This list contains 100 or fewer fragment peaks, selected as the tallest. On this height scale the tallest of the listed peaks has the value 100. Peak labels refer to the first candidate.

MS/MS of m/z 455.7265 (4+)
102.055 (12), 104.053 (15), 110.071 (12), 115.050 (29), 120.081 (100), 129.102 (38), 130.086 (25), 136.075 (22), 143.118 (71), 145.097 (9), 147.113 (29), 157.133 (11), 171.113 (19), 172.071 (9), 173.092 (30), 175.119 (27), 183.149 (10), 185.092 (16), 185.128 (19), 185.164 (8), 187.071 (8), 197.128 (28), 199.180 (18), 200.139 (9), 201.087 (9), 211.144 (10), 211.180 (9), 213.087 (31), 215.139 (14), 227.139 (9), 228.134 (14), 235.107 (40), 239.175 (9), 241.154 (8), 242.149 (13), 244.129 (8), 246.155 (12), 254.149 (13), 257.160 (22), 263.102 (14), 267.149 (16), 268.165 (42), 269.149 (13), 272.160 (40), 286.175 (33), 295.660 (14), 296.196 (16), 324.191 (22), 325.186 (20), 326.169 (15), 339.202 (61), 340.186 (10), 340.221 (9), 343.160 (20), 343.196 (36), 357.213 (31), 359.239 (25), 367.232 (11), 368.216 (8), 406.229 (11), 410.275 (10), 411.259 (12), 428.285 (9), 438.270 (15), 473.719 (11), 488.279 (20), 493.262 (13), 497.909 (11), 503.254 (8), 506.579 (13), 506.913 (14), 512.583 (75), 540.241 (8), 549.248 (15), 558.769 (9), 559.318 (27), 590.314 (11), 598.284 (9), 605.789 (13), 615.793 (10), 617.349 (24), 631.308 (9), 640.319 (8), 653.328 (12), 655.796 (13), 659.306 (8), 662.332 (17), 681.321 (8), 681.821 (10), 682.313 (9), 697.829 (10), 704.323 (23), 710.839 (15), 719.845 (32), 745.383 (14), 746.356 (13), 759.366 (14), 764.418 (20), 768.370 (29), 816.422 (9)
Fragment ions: no assignments
Assignment: not identified
Precursor neutral mass: 1818.877 Da

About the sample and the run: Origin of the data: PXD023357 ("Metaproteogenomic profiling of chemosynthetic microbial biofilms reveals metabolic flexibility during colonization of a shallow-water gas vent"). The sample: organism: microbial mat metagenome (Epsilon- and Gammaproteobacteria); material: filamentous microbial biofilm; setting: shallow-water marine gas vent, about 3 m depth; extract: total protein, Laemmli buffer and urea, in-gel trypsin digest; method: label-free nanoLC-MS/MS, C18, Q Exactive HF, data-dependent acquisition. The digest was prepared with trypsin.